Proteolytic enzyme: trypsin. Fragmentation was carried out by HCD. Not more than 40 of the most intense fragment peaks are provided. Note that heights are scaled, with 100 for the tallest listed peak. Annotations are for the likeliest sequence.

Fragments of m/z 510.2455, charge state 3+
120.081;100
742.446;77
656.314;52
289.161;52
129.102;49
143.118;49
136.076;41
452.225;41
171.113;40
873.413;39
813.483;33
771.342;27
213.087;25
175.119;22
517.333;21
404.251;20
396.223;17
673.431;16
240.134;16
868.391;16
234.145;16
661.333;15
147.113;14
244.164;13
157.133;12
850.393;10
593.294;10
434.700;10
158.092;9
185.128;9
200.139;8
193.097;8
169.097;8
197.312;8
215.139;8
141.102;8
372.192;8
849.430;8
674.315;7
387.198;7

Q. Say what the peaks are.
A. y1 +R = 175.12 | y3 +GG = 289.16 | y4 +Y = 452.23 | y6 +FG = 656.31 | y7 +D = 771.34 | y8 +P = 868.39 | y8++ = 434.70 | b2 +AK = 200.14 | b6 = 661.33 | b8 +PD = 873.41 | y1-NH3 = 158.09 | PD internal = 213.09 | LT internal = 215.14 | Imm-F = 120.08 | Imm-Y = 136.08

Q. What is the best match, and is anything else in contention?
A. AKLTC[Carbamidomethyl]SPDFGYGGR
Assignment confidence: 0.98